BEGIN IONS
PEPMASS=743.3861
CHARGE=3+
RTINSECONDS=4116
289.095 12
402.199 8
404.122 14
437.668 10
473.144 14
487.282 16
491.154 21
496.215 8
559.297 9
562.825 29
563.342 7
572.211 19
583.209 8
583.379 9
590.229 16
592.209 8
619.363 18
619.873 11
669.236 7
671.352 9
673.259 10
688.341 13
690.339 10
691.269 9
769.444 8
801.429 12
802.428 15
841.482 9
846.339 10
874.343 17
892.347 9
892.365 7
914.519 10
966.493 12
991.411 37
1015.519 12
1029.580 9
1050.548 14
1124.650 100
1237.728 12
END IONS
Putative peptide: (cam)-AC(cam)DSVTSNVLPLLLEQFHK, 90%
Calculated mass: 2227.1307 Da | Mass error: +2.6 ppm | Bond coverage: 13 of 18 | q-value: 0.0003 | Protein: MMS19 nucleotide excision repair protein homolog (MMS19, Q96T76) | Protein positions: 385-403 | Species: Homo sapiens | Precursor neutral mass: 2227.136 Da | Order not fixed by the main ion series: S7-N8, P11-L12, Q16-K19
Interpreted peaks: b2 289.095, internal VTSN 402.199, b3 404.122, b4-18 473.144, b4 491.154, y4 559.297, y9^2 562.825, b5-18 572.211, b5 590.229, y10^2 619.363, b6-18 673.259, y5 688.341, b6 691.269, y13^2 769.444, y6 801.429, b8-18 874.343, b8 892.347, y7 914.519, b9 991.411, y18^2 1050.548, y9 1124.650, y10 1237.728

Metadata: This one is from Homo sapiens. The sample: strain: FreeStyle 293-F; material: cells; treatment: GIP (1-42); dose: 1 µM; time: 10 min. Cleaved with trypsin.